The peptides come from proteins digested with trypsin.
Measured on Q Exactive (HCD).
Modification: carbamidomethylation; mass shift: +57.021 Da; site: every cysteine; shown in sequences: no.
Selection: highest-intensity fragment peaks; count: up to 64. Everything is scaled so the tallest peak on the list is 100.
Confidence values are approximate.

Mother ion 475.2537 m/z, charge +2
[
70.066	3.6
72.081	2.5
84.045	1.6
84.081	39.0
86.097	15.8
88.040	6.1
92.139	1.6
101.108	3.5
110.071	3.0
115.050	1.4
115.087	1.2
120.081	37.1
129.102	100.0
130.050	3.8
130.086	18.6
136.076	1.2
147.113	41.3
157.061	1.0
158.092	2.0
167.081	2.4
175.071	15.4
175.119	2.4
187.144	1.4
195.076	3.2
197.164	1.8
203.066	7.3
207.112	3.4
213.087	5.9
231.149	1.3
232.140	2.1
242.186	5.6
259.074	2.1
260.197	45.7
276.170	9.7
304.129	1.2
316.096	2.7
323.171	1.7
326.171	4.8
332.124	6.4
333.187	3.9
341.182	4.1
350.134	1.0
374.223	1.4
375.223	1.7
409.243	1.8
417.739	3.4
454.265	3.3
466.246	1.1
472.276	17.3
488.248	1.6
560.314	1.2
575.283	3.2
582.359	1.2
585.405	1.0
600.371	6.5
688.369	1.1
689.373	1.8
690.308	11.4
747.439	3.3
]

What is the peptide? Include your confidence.
DSFKPDLK (high)

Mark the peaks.
70.07	P immonium
84.08	K-NH3 immonium
86.10	L/I immonium
88.04	a1
101.11	K immonium
120.08	F immonium
129.10	y1-H2O
130.09	y1-NH3
147.11	y1
175.07	a2
203.07	b2
213.09	int PD
242.19	y2-H2O
260.20	y2
276.17	int FK
326.17	int PDL
332.12	b3-H2O
341.18	int KPD
350.13	b3
374.22	y6++
375.22	y3
417.74	y7++
454.27	y4-H2O
466.25	p-H2O++
472.28	y4
488.25	int FKPD
575.28	b5
582.36	y5-H2O
600.37	y5
690.31	b6
747.44	y6

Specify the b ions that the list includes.
b2, b3, b5 and b6.